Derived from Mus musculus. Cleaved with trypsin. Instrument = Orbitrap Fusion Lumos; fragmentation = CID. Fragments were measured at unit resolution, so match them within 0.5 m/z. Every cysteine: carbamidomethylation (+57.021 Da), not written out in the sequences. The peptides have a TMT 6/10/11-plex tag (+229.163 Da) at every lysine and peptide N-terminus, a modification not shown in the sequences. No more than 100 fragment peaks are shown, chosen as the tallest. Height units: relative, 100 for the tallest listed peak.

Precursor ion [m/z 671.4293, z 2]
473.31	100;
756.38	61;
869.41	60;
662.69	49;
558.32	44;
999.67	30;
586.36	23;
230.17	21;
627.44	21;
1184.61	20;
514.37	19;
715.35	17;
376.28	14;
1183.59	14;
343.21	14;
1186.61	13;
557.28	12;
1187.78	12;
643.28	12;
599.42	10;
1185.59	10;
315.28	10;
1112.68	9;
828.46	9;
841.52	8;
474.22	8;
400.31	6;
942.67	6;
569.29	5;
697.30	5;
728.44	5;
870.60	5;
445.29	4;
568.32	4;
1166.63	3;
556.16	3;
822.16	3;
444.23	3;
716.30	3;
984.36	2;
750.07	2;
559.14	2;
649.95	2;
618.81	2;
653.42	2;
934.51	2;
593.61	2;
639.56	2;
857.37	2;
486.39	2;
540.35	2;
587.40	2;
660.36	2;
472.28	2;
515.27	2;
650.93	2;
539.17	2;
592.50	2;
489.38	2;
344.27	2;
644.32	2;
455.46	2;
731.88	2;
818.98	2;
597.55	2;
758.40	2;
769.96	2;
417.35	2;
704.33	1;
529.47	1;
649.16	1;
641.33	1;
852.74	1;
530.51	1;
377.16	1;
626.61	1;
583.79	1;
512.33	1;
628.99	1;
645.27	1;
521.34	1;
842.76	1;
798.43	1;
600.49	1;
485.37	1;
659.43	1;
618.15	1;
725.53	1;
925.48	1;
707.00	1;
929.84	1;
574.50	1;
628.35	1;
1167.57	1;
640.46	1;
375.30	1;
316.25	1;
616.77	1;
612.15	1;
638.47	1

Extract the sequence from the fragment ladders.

Precursor record: m/z 671.4293 | charge 2+ | neutral mass 1340.844 Da.

Take water plus a proton (19.018) as the start and read the y series from the C-terminus:
y1 376.28: +357.26 = K(+229.16)
y2 473.31: +97.03 = P
y3 586.36: +113.05 = L/I
y4 715.35: +128.99 = E
y5 828.46: +113.11 = L/I
y6 942.67: +114.21 = N
y7 999.67: +57.00 = G
Difference between MH+ and the last y ion: 342.18 = L/I with the terminal +229.16

Reading from the N-terminal end, the b series starts at a proton (1.007):
b1 343.21: +342.20 = L/I with the terminal +229.16
b2 400.31: +57.10 = G
b3 514.37: +114.06 = N
b4 627.44: +113.07 = L/I
b5 756.38: +128.94 = E
b6 869.41: +113.03 = L/I
Final b -> MH+ less water: 454.43 = a gap that fits K(+229.16) + P (order open)

For the matched peptide, IGNIEIPK, the calculated mass is 1340.843 Da. Caveat: nothing in these steps tells L from I.

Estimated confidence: almost certain
Annotated peaks: 315.28: a(1) | 343.21: b(1) | 376.28: y(1) | 377.16: y(1) isotope | 400.31: b(2) | 473.31: y(2) | 474.22: y(2) isotope | 486.39: a(3) | 514.37: b(3) | 515.27: b(3) isotope | 568.32: y(3)-H2O | 569.29: y(3)-NH3 | 586.36: y(3) | 587.40: y(3) isotope | 627.44: b(4) | 628.35: b(4) isotope | 662.69: precursor-H2O++ | 715.35: y(4) | 716.30: y(4) isotope | 728.44: a(5) | 756.38: b(5) | 828.46: y(5) | 841.52: a(6) | 869.41: b(6) | 870.60: b(6) isotope | 942.67: y(6) | 999.67: y(7)